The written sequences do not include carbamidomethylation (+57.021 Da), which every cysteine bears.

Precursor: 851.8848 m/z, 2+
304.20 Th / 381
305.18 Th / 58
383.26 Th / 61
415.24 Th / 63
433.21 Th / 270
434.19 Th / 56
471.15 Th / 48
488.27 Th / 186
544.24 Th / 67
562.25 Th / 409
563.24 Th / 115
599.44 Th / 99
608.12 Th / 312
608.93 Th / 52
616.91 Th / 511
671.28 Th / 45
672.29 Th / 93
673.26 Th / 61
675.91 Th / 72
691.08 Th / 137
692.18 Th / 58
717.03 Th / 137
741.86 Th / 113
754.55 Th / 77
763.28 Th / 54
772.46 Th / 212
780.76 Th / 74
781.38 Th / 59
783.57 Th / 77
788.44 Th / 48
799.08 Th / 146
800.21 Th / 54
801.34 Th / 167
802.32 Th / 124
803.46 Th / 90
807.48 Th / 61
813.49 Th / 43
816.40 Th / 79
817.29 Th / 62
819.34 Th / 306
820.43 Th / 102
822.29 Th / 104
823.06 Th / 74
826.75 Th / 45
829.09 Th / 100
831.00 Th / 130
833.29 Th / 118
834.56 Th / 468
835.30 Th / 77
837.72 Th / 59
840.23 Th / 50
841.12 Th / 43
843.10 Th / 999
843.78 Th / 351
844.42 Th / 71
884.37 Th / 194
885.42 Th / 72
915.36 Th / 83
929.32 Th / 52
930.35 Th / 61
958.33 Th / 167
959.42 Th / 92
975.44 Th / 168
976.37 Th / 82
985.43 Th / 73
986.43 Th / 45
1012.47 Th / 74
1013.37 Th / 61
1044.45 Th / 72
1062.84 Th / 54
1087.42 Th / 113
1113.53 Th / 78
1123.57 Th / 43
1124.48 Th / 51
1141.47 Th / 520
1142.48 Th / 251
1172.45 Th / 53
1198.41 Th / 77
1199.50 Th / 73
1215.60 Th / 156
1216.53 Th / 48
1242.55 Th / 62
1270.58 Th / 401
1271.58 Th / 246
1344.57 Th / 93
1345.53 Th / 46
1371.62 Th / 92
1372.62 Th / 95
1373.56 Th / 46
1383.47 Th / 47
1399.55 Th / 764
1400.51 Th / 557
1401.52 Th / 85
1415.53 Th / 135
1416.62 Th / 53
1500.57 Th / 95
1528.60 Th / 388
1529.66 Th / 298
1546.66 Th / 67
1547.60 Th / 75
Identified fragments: 304.20 is y2+ +ER, 433.21 is y3+ +E, 562.25 is y4+ +E, 819.34 is y6+ +QE, 975.44 is y7+ +R, 488.27 is y7++, 616.91 is y9++ +QE, 717.03 is y11++ +AE, 816.40 is y13++ +AQ, 471.15 is b5+, 599.44 is b6+ +Q, 884.37 is b8+ +ER, 1012.47 is b9+ +Q, 1141.47 is b10+ +E, 1270.58 is b11+ +E, 1399.55 is b12+ +E, 1528.60 is b13+ +E, 415.24 is y3-H2O+, 544.24 is y4-H2O+, 801.34 is y6-H2O+, 958.33 is y7-NH3+, 1087.42 is y8-NH3+, 1215.60 is y9-NH3+, 1344.57 is y10-NH3+, 672.29 is y10-H2O++, 1415.53 is y11-NH3+, 1123.57 is b10-H2O+, 1124.48 is b10-NH3+, 1113.53 is a10+, 1242.55 is a11+, 1371.62 is a12+, 843.10 is prec-H2O++, 843.78 is prec-NH3++, 434.19 is y3+ iso1, 563.24 is y4+ iso1, 820.43 is y6+ iso1, 885.42 is b8+ iso1, 959.42 is y7-NH3+ iso1, 976.37 is y7+ iso1, 1013.37 is b9+ iso1, 1142.48 is b10+ iso1, 1216.53 is y9-NH3+ iso1, 1271.58 is b11+ iso1, 1345.53 is y10-NH3+ iso1, 1400.51 is b12+ iso1, 1416.62 is y11-NH3+ iso1, 1529.66 is b13+ iso1
Proposed sequence: AAQAEQERQEEEER (prob. 99%)
Calculated mass: 1701.7554 Da
Error: -0.2 ppm
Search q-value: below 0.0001
Neutral mass: 1701.755 Da
Residues whose order the peaks leave open: A2-Q3, A4-E5

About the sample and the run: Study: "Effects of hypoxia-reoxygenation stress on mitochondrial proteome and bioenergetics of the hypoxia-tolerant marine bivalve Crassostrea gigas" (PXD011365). Sample species: Magallana gigas. Sample conditions: material: gill mitochondria; extract: phosphoprotein-enriched mitochondrial proteins. Enzymatic digestion was performed using trypsin. Low-resolution MS/MS; allow 0.5 m/z on fragment masses.